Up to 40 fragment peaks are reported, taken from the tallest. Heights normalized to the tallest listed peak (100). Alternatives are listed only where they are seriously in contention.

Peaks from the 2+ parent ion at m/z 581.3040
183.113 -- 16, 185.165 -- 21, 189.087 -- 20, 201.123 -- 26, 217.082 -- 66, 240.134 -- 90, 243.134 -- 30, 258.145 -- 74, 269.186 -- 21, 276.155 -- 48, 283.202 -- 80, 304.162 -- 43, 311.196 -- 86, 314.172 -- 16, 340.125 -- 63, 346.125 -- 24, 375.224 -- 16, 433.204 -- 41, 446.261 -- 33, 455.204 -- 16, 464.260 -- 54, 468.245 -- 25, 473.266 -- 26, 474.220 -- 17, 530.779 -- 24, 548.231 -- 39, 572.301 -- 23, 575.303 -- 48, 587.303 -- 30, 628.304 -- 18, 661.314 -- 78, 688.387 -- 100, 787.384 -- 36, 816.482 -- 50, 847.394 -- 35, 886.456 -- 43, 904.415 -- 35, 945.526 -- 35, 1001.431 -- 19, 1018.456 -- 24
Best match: TDEKIEAVEK 0.99
PTMs: none
Molecular formula: C49H84N12O20
Cleavages seen: 8 of 9
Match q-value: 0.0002
From protein: Vitamin B12-dependent ribonucleotide reductase (CT0578, Q8KEV4)
Position in protein: 712-721
Order taken from the database: E9-K10
Interpreted peaks: y2 at 276.155, y3 at 375.224, y4 at 446.261, y5 at 575.303, y6 at 688.387, y7 at 816.482, y8 at 945.526, y8^2 at 473.266, y9^2 at 530.779, b2 at 217.082, b3 at 346.125, b4 at 474.220, b5 at 587.303, b7 at 787.384, b8 at 886.456, y2-18 at 258.145, y8-18^2 at 464.260, a2 at 189.087, precursor-18^2 at 572.301, IE internal at 243.134, IEA internal at 314.172

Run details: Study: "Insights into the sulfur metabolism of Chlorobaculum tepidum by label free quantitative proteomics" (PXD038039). Source species: Chlorobaculum tepidum TLS. Sample details: material: whole cell lysate; time: 20 hours post incubation. Peptides were produced with trypsin as the protease. Fragmentation = HCD.